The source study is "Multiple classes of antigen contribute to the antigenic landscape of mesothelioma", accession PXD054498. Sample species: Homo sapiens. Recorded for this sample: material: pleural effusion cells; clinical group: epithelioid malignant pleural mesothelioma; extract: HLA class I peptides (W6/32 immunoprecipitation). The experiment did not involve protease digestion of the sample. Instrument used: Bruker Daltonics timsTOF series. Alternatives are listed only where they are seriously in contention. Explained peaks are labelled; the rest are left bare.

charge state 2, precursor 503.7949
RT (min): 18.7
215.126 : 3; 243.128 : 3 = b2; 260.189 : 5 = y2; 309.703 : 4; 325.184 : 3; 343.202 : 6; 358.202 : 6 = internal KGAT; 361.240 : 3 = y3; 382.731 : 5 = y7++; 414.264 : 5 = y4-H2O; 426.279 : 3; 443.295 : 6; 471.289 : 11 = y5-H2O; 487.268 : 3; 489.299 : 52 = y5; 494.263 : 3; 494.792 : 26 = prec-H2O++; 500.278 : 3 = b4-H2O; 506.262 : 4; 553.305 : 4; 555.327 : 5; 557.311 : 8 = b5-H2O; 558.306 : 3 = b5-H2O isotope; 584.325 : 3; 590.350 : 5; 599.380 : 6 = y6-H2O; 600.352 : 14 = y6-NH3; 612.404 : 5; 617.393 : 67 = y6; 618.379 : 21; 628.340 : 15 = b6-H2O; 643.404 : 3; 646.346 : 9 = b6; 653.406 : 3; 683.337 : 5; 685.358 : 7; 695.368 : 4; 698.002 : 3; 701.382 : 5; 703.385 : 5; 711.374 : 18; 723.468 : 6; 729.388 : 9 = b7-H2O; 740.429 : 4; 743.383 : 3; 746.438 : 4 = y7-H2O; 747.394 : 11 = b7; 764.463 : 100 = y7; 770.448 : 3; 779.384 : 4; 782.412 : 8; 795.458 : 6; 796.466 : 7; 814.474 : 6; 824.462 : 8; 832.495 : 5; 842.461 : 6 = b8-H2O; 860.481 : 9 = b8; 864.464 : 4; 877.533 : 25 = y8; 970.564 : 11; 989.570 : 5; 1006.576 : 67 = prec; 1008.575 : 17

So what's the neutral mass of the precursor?
(m/z − 1.00728) × 2 = 1005.575 Da.

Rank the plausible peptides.
1. ELFKGATLK - 0.99

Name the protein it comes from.
FK506-binding protein 15 (FKBP15, Q5T1M5), residues 1170 to 1178.

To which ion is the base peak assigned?
You are looking at y7 at m/z 764.463, which corresponds to the last 7 residues (FKGATLK), charge 1+.

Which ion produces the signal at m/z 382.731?
Ion: y7++. m/z: 382.731. Corresponds to the last 7 residues (FKGATLK), charge 2+.